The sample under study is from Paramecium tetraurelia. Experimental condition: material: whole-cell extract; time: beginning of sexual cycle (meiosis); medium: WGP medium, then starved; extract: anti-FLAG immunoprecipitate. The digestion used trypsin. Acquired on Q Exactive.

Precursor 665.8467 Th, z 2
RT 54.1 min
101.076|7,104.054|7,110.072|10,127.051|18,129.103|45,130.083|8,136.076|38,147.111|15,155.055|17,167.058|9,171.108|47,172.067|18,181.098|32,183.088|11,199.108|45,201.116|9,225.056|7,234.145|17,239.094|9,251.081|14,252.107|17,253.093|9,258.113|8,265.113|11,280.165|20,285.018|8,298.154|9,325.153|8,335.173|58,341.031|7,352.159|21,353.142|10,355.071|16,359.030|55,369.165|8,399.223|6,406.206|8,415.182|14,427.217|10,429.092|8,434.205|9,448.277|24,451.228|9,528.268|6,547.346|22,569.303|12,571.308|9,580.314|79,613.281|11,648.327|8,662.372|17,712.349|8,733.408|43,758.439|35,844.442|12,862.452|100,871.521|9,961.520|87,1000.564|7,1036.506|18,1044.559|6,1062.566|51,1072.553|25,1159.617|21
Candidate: GNPTVEADVITSK
How sure: 0.99
Formula: C56H95N15O22
Calculated monoisotopic mass: 1329.6776 Da
Matched intensity: 54%
Cleavages seen: 10 of 12
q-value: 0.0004
Measured neutral mass: 1329.679 Da
Residues whose order the peaks leave open: G1-N2, I10-T11
Ion assignments: 129.103 [y1-H2O]; 147.111 [y1]; 181.098 [int. PT-H2O]; 199.108 [int. PT]; 234.145 [y2]; 352.159 [b4-H2O]; 353.142 [b4-NH3]; 399.223 [int. ADVI]; 415.182 [int. VEAD]; 427.217 [int. PTVE]; 448.277 [y4]; 451.228 [b5-H2O]; 547.346 [y5]; 571.308 [y11-H2O^2]; 580.314 [y11^2]; 613.281 [int. PTVEAD]; 662.372 [y6]; 733.408 [y7]; 844.442 [y8-H2O]; 862.452 [y8]; 961.520 [y9]; 1044.559 [y10-H2O]; 1062.566 [y10]; 1159.617 [y11]